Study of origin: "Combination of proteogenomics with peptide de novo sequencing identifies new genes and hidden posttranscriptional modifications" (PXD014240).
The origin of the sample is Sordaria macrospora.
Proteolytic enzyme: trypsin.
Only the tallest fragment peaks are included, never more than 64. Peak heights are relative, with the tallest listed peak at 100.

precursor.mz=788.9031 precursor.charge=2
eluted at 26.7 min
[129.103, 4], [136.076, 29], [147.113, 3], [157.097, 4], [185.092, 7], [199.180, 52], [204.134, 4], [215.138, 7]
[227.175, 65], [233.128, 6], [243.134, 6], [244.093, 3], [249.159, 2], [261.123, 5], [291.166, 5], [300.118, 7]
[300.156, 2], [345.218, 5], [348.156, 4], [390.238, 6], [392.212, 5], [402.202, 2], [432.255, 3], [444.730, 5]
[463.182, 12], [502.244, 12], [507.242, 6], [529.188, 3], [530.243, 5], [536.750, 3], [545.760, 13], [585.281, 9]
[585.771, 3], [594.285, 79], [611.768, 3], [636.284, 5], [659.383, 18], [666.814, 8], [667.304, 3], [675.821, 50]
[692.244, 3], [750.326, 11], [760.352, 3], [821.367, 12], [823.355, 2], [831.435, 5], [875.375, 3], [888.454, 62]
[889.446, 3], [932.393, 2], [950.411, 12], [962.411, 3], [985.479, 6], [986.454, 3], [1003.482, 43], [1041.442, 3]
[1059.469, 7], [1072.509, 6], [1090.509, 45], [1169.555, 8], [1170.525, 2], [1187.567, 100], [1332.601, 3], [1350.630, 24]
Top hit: IIYPSN(+0.98)GGDNIREK
Match confidence: 99%
Other possibilities: none found
Modifications: deamidation on N6; Chemical formula: C68H109N19O24; Calculated monoisotopic mass: 1575.7893 Da; Cleavages seen: 9 of 13; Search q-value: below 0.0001; Observed mass: 1575.792 Da; Residues the ladder does not order: G8-D9, N10-I11, R12-E13
Peak assignments: 129.103 (y1-H2O) | 136.076 (immonium Y) | 147.113 (y1) | 157.097 (int(PS-CO)) | 185.092 (int(PS)) | 199.180 (a2) | 227.175 (b2) | 233.128 (int(YP-CO)) | 261.123 (int(YP)) | 300.118 (int(PSN(+0.98))) | 348.156 (int(YPS)) | 390.238 (b3) | 432.255 (y3) | 444.730 (y8++) | 463.182 (int(YPSN(+0.98))) | 502.244 (y9++) | 529.188 (int(PSN(+0.98)GGD)) | 536.750 (y10-H2O++) | 545.760 (y10++) | 585.281 (y11-H2O++) | 585.771 (y11-NH3++) | 594.285 (y11++) | 659.383 (y5) | 666.814 (y12-H2O++) | 667.304 (y12-NH3++) | 675.821 (y12++) | 831.435 (y7) | 888.454 (y8) | 985.479 (y9-H2O) | 986.454 (y9-NH3) | 1003.482 (y9) | 1072.509 (y10-H2O) | 1090.509 (y10) | 1169.555 (y11-H2O) | 1187.567 (y11) | 1350.630 (y12)